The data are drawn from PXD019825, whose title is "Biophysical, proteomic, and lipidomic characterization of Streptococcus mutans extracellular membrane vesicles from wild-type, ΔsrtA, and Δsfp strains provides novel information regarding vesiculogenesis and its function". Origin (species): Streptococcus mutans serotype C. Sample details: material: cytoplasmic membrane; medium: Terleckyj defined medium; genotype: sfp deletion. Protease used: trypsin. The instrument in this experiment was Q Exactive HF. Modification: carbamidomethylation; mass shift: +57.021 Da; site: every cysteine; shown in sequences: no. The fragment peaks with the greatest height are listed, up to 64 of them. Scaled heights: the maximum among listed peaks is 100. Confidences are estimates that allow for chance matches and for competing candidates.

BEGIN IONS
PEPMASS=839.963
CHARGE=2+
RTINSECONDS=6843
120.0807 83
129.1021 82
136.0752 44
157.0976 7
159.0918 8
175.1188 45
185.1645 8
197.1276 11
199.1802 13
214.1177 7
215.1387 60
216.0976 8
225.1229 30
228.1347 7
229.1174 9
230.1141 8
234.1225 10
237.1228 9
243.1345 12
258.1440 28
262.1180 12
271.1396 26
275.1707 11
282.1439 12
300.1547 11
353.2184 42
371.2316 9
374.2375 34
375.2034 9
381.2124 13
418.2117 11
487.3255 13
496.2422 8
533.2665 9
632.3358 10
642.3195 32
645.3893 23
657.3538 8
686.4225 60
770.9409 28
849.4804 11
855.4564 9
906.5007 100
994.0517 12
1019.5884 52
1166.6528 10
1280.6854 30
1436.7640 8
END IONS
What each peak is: 275.1707 -> y2+ +QK, 374.2375 -> y3+ +V, 487.3255 -> y4+ +L, 645.3893 -> y6+ +SA, 849.4804 -> y8+ +GF, 906.5007 -> y9+ +G, 1019.5884 -> y10+ +I, 1166.6528 -> y11+ +F, 1280.6854 -> y12+ +N, 1436.7640 -> y14+ +GV, 243.1345 -> b2+ +EI, 300.1547 -> b3+ +G, 129.1021 -> y1-H2O+, 258.1440 -> y2-NH3+, 632.3358 -> y12-NH3++, 225.1229 -> b2-H2O+, 282.1439 -> b3-H2O+, 381.2124 -> b4-H2O+, 496.2422 -> b5-NH3+, 642.3195 -> b6-H2O+, 215.1387 -> a2+, 157.0976 -> int. GV, 214.1177 -> int. VN, 228.1347 -> int. VQ, 234.1225 -> int. NF-CO, 262.1180 -> int. NF, 271.1396 -> int. GVN, 375.2034 -> int. NFI, 120.0807 -> imm F
Best candidate: EIGVNFIGGFSALVQK
Confidence in the match: very high, 99%
Modifications: none
Formula: C78H123N19O22
Explained intensity: 68%
From protein: UPF0210 protein SMU_73 (SMU_73, Q8DWH7)
Protein positions: 105-120